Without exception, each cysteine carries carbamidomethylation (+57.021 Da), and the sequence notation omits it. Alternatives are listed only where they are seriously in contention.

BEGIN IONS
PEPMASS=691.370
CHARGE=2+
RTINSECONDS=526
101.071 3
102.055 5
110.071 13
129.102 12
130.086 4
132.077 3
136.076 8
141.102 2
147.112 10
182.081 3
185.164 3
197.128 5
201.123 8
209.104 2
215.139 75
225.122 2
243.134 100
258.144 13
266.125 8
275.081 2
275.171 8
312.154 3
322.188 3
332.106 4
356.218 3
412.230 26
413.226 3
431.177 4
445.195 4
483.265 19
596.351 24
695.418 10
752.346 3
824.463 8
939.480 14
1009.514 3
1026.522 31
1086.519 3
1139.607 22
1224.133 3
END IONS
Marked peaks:
m/z 101.071: immonium Q
m/z 102.055: immonium E
m/z 110.071: immonium H
m/z 129.102: y(1)-H2O
m/z 130.086: y(1)-NH3
m/z 147.112: y(1)
m/z 201.123: int(LS)
m/z 209.104: int(AH)
m/z 215.139: a(2)
m/z 225.122: b(2)-H2O
m/z 243.134: b(2)
m/z 258.144: y(2)-NH3
m/z 266.125: int(HQ)
m/z 275.171: y(2)
m/z 322.188: int(LAH)
m/z 332.106: int(SDE)
m/z 356.218: b(3)
m/z 412.230: y(3)
m/z 431.177: int(SDEV)
m/z 445.195: int(ELSD)
m/z 483.265: y(4)
m/z 596.351: y(5)
m/z 695.418: y(6)
m/z 824.463: y(7)
m/z 939.480: y(8)
m/z 1026.522: y(9)
m/z 1139.607: y(10)
Call: IELSDEVLAHQK
Conf.: very high
Mods: none
Formula: C60H100N16O21
Theoretical neutral mass: 1380.7249 Da
Cleavages seen: 10 of 11
Neutral mass: 1380.725 Da
Order not shown by the fragments: I1-E2

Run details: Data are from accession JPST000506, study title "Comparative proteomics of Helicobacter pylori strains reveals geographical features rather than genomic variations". Proteins were subjected to digestion with trypsin.